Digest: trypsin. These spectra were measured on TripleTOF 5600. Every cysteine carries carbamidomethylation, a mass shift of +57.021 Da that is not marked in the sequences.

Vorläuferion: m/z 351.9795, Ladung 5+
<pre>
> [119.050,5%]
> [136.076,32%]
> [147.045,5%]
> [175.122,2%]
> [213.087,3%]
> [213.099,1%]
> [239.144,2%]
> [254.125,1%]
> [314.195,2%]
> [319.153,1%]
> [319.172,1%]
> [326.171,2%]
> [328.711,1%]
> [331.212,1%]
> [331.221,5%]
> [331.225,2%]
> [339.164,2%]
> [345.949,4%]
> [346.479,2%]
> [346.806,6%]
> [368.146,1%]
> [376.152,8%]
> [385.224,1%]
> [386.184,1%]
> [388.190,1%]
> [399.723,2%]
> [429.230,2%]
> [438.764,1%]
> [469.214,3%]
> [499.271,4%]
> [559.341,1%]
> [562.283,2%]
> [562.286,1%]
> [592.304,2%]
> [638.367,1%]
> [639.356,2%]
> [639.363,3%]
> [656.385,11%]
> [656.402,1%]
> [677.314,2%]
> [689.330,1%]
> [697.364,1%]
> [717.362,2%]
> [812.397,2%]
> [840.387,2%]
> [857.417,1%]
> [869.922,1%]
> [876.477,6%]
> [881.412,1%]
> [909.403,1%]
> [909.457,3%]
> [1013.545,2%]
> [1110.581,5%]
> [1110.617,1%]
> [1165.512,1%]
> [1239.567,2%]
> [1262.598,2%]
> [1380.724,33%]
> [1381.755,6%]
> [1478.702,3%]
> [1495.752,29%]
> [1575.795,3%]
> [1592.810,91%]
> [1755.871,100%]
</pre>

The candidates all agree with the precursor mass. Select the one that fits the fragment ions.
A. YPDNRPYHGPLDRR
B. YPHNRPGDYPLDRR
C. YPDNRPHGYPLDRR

C, peptide YPDNRPHGYPLDRR.

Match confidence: 99%
Fragment annotation:
- 136.08: immonium Y
- 175.12: y1
- 213.09: int PD
- 314.20: y2-NH3
- 326.17: int PLD
- 331.22: y2
- 376.15: b3
- 385.22: int LDR
- 469.21: b8++
- 559.34: y4
- 638.37: y5-H2O
- 639.36: y5-NH3
- 656.39: y5
- 876.48: y7
- 1013.55: y8
- 1110.58: y9
- 1380.72: y11
- 1478.70: y12-NH3
- 1495.75: y12
- 1575.80: y13-NH3
- 1592.81: y13
- 1755.87: precursor